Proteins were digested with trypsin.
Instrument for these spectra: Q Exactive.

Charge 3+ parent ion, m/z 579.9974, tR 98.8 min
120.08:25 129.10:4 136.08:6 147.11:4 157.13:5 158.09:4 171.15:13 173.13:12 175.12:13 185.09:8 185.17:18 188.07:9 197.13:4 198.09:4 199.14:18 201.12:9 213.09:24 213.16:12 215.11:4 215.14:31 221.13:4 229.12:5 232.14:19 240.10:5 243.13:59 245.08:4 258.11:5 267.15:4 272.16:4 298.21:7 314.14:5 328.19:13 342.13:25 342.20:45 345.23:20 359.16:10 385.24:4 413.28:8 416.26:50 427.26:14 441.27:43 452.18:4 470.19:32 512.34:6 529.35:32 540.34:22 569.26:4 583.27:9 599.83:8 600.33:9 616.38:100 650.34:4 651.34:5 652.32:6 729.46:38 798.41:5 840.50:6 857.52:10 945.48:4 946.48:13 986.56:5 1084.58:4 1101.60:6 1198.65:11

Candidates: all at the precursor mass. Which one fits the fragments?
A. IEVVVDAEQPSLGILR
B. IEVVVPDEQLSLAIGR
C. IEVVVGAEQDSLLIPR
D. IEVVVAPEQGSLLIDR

The answer is B. Matching b and y ions: 7 for A, 16 for B, 7 for C and 7 for D.

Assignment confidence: 99%
Explained peaks: y6 = 616.38; b2 = 243.13; y4 = 416.26; b3 = 342.20; b4 = 441.27; y7 = 729.46; y5 = 529.35; int. PDEQ = 470.19; a2 = 215.14; int. PDE = 342.13; int. PD = 213.09; b5 = 540.34; y3 = 345.23; y2 = 232.14; int. VV = 199.14; int. EVVV = 427.26; int. VV-CO = 171.15; int. EVV = 328.19; y1 = 175.12; int. LS-CO = 173.13; y11 = 1198.65; y8 = 857.52; int. LS = 201.12; int. PDEQL = 583.27; y11²⁺ M+1 = 600.33; y11²⁺ = 599.83; int. PD-CO = 185.09; a4 = 413.28; int. VVV = 298.21; a5 = 512.34; y10 = 1101.60; y8-NH3 = 840.50; int. EV = 229.12; int. EQ = 258.11; int. EQ-H2O = 240.10; y9 = 986.56; int. SLA = 272.16; y1-NH3 = 158.09; int. VP = 197.13; y2-NH3 = 215.11; int. LSLA = 385.24; int. DE = 245.08